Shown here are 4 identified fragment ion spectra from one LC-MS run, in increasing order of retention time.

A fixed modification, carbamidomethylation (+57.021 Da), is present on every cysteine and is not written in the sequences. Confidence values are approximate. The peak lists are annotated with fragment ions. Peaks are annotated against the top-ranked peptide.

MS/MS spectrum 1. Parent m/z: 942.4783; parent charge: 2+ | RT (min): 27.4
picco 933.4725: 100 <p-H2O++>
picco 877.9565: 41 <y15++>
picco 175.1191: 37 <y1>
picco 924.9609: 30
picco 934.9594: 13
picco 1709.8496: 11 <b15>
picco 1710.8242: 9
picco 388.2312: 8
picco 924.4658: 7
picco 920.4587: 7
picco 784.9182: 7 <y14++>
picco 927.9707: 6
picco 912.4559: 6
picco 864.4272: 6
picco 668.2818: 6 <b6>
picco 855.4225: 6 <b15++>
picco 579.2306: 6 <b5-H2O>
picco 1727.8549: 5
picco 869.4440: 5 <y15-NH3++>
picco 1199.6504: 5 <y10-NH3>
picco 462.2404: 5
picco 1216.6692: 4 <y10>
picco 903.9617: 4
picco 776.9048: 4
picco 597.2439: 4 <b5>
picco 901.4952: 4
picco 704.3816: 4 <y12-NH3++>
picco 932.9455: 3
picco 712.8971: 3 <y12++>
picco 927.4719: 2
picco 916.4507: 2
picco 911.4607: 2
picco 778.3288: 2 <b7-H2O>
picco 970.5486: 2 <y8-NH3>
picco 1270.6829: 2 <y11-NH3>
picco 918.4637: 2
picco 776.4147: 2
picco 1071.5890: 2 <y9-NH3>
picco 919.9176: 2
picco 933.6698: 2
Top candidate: EWGSHAQTSQIQSIRR (strong)
Modified residues: none; Theoretical neutral mass: 1882.9398 Da; Species: Bos taurus; Stretches of unproven order: G3-S4, Q7-R15

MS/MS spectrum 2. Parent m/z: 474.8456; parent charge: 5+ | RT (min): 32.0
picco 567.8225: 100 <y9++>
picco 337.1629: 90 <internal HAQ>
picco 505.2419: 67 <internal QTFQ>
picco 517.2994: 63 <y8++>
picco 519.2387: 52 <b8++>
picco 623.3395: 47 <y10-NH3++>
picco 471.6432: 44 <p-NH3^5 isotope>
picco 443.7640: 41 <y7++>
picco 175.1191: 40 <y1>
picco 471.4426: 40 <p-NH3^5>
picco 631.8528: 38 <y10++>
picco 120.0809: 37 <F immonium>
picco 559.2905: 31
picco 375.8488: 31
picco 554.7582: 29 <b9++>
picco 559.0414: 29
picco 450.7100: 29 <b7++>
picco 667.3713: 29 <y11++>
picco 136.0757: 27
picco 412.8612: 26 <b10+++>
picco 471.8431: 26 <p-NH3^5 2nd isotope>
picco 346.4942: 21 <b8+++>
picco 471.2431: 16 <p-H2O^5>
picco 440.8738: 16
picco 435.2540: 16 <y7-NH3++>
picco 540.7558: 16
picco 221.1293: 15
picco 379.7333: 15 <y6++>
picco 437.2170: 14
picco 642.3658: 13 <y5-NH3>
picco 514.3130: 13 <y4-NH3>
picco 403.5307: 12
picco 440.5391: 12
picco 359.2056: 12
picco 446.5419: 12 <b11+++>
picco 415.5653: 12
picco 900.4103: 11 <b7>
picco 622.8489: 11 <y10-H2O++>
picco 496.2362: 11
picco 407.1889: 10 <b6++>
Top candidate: HFREWGSHAQTFQVQSIRR (very strong)
Modified residues: none; Theoretical neutral mass: 2369.1890 Da; Species: Bos taurus; Stretches of unproven order: H1-G6, V14-R18

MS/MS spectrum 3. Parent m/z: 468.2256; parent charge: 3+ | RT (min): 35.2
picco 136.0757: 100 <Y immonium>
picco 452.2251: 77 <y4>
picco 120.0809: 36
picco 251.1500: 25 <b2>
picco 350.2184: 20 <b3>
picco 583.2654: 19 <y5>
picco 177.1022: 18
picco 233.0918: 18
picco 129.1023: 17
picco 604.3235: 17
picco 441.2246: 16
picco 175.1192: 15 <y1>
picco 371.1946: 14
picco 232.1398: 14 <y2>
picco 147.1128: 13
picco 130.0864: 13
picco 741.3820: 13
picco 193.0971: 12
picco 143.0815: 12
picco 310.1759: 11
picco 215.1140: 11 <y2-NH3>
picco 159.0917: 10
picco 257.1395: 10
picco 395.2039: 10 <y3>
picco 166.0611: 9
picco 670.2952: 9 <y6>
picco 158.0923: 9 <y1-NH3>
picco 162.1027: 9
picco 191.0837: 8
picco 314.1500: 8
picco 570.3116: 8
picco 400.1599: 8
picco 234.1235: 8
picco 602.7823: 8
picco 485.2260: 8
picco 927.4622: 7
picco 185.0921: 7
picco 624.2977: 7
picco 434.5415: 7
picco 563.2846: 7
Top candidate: IHVYGYSMGYGR (very strong)
Modified residues: none; Theoretical neutral mass: 1401.6500 Da; Species: Bos taurus; Stretches of unproven order: I1-H2, Y4-Y6

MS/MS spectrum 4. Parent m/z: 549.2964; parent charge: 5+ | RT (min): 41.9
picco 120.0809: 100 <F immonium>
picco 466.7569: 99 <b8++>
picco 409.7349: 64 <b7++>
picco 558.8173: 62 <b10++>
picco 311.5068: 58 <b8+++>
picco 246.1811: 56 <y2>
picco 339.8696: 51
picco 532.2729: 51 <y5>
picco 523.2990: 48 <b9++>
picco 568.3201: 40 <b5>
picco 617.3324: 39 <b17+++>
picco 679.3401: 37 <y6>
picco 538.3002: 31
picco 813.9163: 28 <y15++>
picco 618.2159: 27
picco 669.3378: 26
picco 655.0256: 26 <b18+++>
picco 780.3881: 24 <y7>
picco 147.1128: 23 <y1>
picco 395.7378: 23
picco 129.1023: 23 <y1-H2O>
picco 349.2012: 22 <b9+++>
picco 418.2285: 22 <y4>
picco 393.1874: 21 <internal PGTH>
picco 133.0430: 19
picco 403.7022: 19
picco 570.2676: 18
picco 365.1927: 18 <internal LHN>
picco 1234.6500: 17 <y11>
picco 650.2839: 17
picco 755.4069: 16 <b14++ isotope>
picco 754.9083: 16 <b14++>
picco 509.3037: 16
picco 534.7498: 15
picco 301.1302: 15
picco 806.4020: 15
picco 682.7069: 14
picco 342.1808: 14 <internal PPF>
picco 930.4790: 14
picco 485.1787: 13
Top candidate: RKPADLHNLAPGTHPPFLTFNGDVK (very strong)
Modified residues: none; Theoretical neutral mass: 2741.4402 Da; Species: Bos taurus; Stretches of unproven order: R1-D5, L6-H7, P11-H14, P15-F17, G22-D23

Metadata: Organism(s): Bos taurus. Sample conditions: material: lens cortex (laser capture microdissected). Proteolytic enzyme: trypsin. Mass spectrometer Q Exactive Plus, fragmentation HCD.